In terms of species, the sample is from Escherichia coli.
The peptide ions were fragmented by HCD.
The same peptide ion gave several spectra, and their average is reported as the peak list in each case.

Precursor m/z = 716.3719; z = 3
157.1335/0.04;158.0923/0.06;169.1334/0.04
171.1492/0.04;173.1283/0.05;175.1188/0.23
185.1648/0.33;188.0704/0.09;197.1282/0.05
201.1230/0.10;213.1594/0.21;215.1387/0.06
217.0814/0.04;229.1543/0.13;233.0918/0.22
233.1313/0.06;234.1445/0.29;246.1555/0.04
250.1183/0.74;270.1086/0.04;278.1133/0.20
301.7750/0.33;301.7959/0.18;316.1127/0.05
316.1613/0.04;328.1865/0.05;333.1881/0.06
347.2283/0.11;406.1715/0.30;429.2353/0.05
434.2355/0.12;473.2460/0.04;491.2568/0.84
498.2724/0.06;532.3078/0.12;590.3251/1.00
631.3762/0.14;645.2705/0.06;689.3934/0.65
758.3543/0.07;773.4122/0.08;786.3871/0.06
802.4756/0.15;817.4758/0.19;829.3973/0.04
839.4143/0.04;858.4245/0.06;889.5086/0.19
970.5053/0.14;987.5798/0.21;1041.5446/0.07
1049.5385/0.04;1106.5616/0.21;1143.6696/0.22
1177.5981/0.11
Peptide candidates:
* IVDTLDEALAGC(cam)SLVVGTSAR - 99%
Modified residues: carbamidomethylation on C12
Theoretical neutral mass: 2146.0940 Da
Share of listed intensity explained: 56%
Protein's organism: Escherichia coli
Annotated peaks:
157.1335/0.04 = ?;158.0923/0.06 = y1-17;169.1334/0.04 = ?
171.1492/0.04 = ?;173.1283/0.05 = SL-28 internal;175.1188/0.23 = y1
185.1648/0.33 = a2;188.0704/0.09 = ?;197.1282/0.05 = TL-18 internal
201.1230/0.10 = SL internal;213.1594/0.21 = b2;215.1387/0.06 = TL internal
217.0814/0.04 = DT internal;229.1543/0.13 = ?;233.0918/0.22 = ?
233.1313/0.06 = ?;234.1445/0.29 = ?;246.1555/0.04 = y2
250.1183/0.74 = ?;270.1086/0.04 = ?;278.1133/0.20 = ?
301.7750/0.33 = ?;301.7959/0.18 = ?;316.1127/0.05 = DEA internal
316.1613/0.04 = y3-17;328.1865/0.05 = b3;333.1881/0.06 = y3
347.2283/0.11 = ?;406.1715/0.30 = ?;429.2353/0.05 = b4
434.2355/0.12 = y4;473.2460/0.04 = y5-18;491.2568/0.84 = y5
498.2724/0.06 = ?;532.3078/0.12 = ?;590.3251/1.00 = y6
631.3762/0.14 = ?;645.2705/0.06 = ?;689.3934/0.65 = y7
758.3543/0.07 = ?;773.4122/0.08 = ?;786.3871/0.06 = b7
802.4756/0.15 = y8;817.4758/0.19 = ?;829.3973/0.04 = ?
839.4143/0.04 = b8-18;858.4245/0.06 = ?;889.5086/0.19 = y9
970.5053/0.14 = b9;987.5798/0.21 = ?;1041.5446/0.07 = b10
1049.5385/0.04 = y10;1106.5616/0.21 = y11;1143.6696/0.22 = ?
1177.5981/0.11 = y12